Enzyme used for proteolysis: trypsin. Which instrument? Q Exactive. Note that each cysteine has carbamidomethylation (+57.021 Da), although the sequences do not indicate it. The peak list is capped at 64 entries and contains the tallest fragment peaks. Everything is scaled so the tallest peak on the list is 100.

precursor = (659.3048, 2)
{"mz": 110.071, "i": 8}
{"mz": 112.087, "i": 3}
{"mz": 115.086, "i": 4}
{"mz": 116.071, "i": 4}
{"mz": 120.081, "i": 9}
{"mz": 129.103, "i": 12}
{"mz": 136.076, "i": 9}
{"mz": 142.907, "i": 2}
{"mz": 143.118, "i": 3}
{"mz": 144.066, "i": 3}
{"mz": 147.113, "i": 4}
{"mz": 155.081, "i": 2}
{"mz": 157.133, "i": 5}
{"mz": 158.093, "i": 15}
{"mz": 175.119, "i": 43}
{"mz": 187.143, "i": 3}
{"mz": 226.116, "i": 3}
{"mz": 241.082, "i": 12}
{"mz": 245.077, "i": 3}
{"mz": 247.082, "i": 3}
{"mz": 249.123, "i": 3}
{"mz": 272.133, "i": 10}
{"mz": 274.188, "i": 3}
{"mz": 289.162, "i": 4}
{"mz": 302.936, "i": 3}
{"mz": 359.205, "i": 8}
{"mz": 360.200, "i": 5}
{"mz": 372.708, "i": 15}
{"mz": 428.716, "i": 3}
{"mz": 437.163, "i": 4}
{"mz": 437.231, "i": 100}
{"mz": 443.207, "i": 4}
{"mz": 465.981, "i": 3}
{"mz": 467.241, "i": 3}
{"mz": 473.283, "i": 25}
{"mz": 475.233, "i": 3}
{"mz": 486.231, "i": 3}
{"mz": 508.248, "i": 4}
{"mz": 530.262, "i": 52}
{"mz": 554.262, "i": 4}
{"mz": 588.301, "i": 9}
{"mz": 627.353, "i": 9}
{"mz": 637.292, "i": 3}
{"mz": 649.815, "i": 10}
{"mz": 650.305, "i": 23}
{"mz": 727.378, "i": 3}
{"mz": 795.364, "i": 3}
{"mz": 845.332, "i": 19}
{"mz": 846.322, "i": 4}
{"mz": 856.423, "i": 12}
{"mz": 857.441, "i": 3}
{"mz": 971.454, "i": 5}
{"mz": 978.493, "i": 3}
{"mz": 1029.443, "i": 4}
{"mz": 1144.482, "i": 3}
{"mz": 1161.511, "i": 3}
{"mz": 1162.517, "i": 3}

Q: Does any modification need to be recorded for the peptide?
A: Yes. Reportable: acetylation on the N-terminus.

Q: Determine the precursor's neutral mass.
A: 1316.595 Da = 2 × (m/z − 1.00728).

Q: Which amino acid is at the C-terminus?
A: R, that is, arginine.

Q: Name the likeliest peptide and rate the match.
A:
1. [+42.0106]-TDADERDLAGGR (confidence 99%)

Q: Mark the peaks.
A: 175.119 [y1] | 289.162 [y3] | 360.200 [y4] | 473.283 [y5] | 588.301 [y6] | 372.708 [y7++] | 437.231 [y8++] | 530.262 [y10++] | 144.066 [b1] | 845.332 [b7] | 1029.443 [b9] | 158.093 [y1-NH3] | 272.133 [y3-NH3] | 727.378 [y7-NH3] | 856.423 [y8-NH3] | 428.716 [y8-NH3++] | 971.454 [y9-NH3] | 486.231 [y9-NH3++] | 241.082 [b2-H2O] | 116.071 [a1] | 650.305 [precursor-H2O++] | 245.077 [DE internal] | 112.087 [Imm-R-NH3]

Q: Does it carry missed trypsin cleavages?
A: The missed-cleavage count is 1, with no cut after R6.

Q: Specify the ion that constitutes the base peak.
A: mz=437.231; ion=y8++; description=the last 8 residues (ERDLAGGR), charge 2+